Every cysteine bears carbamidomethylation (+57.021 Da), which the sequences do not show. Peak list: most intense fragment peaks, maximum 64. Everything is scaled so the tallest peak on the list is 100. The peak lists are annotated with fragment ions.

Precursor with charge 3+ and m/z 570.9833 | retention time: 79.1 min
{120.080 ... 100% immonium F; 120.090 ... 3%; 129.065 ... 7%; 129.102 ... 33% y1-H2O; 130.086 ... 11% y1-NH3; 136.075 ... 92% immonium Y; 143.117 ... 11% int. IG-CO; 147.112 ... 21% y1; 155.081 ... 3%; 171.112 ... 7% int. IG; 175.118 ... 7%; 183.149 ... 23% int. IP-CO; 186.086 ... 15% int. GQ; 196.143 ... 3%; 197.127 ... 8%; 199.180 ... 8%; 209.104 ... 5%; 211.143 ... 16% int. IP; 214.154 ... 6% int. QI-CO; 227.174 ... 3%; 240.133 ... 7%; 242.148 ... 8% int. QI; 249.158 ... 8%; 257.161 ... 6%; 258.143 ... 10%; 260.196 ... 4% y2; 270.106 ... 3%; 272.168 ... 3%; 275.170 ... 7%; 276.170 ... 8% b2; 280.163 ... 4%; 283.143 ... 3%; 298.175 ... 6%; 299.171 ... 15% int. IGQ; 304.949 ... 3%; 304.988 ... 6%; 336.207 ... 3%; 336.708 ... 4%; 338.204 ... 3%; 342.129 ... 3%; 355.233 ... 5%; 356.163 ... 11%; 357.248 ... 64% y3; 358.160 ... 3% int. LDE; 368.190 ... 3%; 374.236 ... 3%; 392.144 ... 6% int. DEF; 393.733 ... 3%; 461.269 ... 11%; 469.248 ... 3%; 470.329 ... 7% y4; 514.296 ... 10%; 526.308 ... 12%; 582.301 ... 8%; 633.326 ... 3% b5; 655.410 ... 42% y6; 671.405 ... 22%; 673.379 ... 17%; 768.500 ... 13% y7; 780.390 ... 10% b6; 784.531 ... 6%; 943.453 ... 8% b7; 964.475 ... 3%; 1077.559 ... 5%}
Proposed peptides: {"FKLDEFYIGQIPLK": 0.99}
Elemental formula: C84H127N17O21
Theoretical neutral mass: 1709.9392 Da
Matched intensity: 68%
Bonds covered: 9 of 13
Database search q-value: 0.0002
Protein match: Histone-lysine N-methyltransferase SETD1A (Setd1a, E9PYH6)
Residues: 81-94
Organism: Mus musculus

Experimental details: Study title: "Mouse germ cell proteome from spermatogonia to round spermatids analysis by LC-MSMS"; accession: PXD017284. Biological source: Mus musculus. Experimental condition: material: male germ cells; fraction: fraction 5. Peptides were generated by digestion with trypsin. Instrument = Q Exactive HF; fragmentation = HCD.